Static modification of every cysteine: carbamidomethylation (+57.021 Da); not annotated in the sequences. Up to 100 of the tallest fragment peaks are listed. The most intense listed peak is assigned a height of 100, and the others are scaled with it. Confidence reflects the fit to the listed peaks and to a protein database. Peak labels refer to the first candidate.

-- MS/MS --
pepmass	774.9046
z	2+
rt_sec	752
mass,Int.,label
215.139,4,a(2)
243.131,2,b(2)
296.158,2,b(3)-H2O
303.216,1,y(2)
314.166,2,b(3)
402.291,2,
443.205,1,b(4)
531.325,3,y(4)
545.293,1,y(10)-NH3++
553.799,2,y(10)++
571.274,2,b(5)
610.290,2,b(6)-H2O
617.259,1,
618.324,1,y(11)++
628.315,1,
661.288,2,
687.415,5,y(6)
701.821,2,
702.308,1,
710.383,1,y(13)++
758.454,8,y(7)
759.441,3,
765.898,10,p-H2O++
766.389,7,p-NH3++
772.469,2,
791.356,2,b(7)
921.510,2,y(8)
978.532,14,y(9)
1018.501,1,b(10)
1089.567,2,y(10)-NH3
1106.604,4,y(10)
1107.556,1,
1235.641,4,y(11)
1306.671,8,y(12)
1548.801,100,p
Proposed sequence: ELAEQGYAGVEVRK (firm, 99%)
Calculated monoisotopic mass: 1547.7944 Da | Neutral mass: 1547.795 Da

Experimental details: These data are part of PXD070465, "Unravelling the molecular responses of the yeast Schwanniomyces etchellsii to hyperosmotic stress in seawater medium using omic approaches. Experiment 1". Sample details: organism: Schwanniomyces etchellsii; strain: CECT 11406; material: yeast cells. Enzyme used for proteolysis: trypsin. MS used: TripleTOF 6600+.